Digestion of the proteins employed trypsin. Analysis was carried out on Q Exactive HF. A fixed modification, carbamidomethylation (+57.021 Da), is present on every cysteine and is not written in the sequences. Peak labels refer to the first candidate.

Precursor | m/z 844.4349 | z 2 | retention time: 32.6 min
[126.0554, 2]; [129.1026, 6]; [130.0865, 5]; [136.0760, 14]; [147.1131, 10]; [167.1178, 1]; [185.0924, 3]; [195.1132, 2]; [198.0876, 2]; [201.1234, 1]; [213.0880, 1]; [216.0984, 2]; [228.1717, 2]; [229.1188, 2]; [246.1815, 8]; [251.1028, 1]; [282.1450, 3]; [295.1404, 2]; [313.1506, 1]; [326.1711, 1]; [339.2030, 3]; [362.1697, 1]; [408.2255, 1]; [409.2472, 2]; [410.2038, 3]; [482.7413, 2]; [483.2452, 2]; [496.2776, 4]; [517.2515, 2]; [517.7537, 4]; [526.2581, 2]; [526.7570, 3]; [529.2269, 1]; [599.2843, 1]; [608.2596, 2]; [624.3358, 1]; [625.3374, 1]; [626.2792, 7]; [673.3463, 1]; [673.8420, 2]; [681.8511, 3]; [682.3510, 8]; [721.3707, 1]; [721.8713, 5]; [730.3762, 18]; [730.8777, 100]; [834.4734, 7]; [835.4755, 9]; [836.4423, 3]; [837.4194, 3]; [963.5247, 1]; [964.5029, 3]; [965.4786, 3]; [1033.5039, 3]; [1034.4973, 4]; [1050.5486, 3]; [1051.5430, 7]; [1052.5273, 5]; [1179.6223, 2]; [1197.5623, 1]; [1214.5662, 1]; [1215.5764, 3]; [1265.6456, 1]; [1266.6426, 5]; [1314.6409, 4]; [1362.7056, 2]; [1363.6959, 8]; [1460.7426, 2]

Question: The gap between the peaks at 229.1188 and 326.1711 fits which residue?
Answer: That is a gap of 97.0523, so it matches proline (P) (residue mass 97.0528).

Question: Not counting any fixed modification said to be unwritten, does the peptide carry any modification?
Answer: No, none to report.

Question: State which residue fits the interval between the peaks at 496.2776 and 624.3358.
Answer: Gap of 128.0582 observed, consistent with residue mass 128.0586 for glutamine (Q).

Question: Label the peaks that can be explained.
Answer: 147.1131 is y1 +K, 246.1815 is y2 +V, 409.2472 is y3 +Y, 496.2776 is y4 +S, 624.3358 is y5 +Q, 834.4734 is y7 +PL, 963.5247 is y8 +E, 1050.5486 is y9 +S, 1265.6456 is y11 +SQ, 681.8511 is y12++ +P, 730.3762 is y13++ +P, 229.1188 is b2 +LD, 326.1711 is b3 +P, 129.1026 is y1-H2O, 130.0865 is y1-NH3, 228.1717 is y2-H2O, 721.3707 is y13-H2O++, 201.1234 is a2, 282.1450 is int(PPS), 295.1404 is int(PSQ-H2O), 313.1506 is int(PSQ), 339.2030 is int(PLQ), 410.2038 is int(PPSQ), 529.2269 is int(PSQSE), 626.2792 is int(PPSQSE), 136.0760 is imm Y

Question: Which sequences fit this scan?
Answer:
* LDPPSQSEPLQSYVK - 99%